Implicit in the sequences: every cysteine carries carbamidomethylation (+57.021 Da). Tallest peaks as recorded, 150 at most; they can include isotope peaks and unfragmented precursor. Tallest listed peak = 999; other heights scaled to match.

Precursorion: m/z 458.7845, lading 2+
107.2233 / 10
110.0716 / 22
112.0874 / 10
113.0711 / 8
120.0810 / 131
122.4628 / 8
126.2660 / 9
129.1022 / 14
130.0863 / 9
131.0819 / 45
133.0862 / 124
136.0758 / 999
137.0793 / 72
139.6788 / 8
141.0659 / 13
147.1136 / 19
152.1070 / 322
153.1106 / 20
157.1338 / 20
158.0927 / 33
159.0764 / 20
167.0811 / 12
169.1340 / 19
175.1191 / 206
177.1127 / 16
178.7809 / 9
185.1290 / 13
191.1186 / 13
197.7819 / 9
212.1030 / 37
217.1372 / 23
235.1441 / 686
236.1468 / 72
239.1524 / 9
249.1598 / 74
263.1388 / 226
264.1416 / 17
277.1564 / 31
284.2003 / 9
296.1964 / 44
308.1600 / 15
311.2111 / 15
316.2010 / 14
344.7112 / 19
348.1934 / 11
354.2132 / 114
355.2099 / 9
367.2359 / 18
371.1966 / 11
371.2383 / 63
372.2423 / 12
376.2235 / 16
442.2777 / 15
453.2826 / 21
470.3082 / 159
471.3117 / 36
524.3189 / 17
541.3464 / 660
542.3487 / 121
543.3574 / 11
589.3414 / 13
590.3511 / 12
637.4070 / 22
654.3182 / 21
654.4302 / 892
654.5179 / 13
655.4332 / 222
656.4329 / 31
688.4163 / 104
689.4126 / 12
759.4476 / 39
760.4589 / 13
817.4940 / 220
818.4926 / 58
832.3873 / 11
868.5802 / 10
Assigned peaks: 175.1191: y1 +R, 371.2383: y2 +K(+68.03), 470.3082: y3 +V, 541.3464: y4 +A, 654.4302: y5 +L, 817.4940: y6 +Y, 263.1388: b2 +VY, 376.2235: b3 +L, 158.0927: y1-NH3, 354.2132: y2-NH3, 453.2826: y3-NH3, 524.3189: y4-NH3, 637.4070: y5-NH3, 235.1441: a2, 157.1338: internal LA-CO, 185.1290: internal LA, 249.1598: internal YL-CO, 277.1564: internal YL, 296.1964: internal VK(+68.03), 348.1934: internal YLA, 367.2359: internal AVK(+68.03), 112.0874: R-NH3 immonium, 136.0758: Y immonium, 137.0793: Y immonium isotope, 236.1468: a2 isotope, 264.1416: b2 isotope, 372.2423: y2 isotope, 471.3117: y3 isotope, 542.3487: y4 isotope, 655.4332: y5 isotope, 656.4329: y5 2nd isotope, 818.4926: y6 isotope
ID: VYLAVK(+68.03)R [0.99]
Modifications: crotonylation on K6 | Chemical formula: C44H73N11O10 | Monoisotopic mass: 915.5542 Da | Precursor error: +0.3 ppm | Cleavages seen: 6 of 6 | Source protein: DNA-directed RNA polymerase subunit beta (rpoB, P0A8V4) | Taxon: Escherichia coli | Residues whose order the peaks leave open: none

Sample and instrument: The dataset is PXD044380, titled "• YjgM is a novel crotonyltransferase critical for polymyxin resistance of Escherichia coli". Origin (species): Escherichia coli. Sample details: material: whole-cell protein; genotype: wild type; extract: crotonyl-lysine peptide enrichment. The enzyme used for digestion was trypsin. Setup: Q Exactive, HCD.